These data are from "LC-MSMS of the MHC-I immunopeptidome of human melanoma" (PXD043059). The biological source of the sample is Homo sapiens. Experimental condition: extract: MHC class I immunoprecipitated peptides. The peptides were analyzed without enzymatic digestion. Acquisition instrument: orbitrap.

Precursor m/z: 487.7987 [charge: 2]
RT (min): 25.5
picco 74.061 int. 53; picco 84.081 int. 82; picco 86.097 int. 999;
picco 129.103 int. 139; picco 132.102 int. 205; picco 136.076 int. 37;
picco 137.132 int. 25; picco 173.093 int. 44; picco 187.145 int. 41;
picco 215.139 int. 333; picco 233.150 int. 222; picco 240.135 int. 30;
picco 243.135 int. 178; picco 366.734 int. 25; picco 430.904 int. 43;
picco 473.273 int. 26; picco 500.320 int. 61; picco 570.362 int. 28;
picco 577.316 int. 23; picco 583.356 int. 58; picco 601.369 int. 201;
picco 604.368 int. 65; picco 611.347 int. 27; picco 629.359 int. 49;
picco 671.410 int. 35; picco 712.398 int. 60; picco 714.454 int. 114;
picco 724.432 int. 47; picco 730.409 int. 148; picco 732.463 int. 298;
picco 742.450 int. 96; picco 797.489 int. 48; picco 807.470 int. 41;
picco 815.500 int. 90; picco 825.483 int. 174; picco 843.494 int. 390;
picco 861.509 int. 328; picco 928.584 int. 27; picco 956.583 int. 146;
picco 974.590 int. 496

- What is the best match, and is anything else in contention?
  IEKKATATI
How sure: 99%
Could also be: nothing close

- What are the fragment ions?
  132.102 -> y1 +I | 233.150 -> y2 +T | 604.368 -> y6 | 732.463 -> y7 +K | 366.734 -> y7^2 | 861.509 -> y8 +E | 243.135 -> b2 +IE | 570.362 -> b5 +KKA | 671.410 -> b6 +T | 742.450 -> b7 +A | 843.494 -> b8 +T | 714.454 -> y7-18 | 724.432 -> b7-18 | 825.483 -> b8-18 | 215.139 -> a2 | 815.500 -> a8 | 974.590 -> precursor | 173.093 -> int. AT | 74.061 -> Imm-T | 84.081 -> Imm-K-17 | 86.097 -> Imm-L/I

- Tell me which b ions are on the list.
  b2, b5, b6, b7 and b8.